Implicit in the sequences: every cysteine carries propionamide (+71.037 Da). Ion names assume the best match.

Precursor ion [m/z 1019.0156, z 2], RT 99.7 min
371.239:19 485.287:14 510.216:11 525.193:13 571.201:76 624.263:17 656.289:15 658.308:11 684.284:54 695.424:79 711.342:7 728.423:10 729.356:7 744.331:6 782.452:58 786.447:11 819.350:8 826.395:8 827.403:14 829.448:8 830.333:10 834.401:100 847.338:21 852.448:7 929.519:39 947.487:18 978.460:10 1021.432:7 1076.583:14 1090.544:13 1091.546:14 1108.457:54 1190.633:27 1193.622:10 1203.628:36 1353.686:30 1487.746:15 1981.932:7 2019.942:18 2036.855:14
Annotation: 510.216 y5; 624.263 y7 +GG; 834.401 y9 +PL; 947.487 y10 +I; 1193.622 y12 +FV; 658.308 b7; 1090.544 b11; 1203.628 b12 +I; 826.395 b9-H2O; 1091.546 b11 isotope
Leading candidate: LGSGDDISVFVIPLGGPGSYS [0.90]
PTMs: none; Share of listed intensity explained: 26%; From protein: Protein phosphatase 1J (PPM1J, Q5JR12); Protein positions: 485-505; Observed mass: 2036.017 Da; Stretches of unproven order: L1-I7, S8-V9, F10-V11, P13-L14, P17-S21

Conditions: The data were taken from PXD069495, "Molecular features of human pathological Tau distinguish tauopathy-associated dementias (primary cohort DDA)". The analysed material came from Homo sapiens. Protease for the digest: trypsin. Instrument: timsTOF Pro.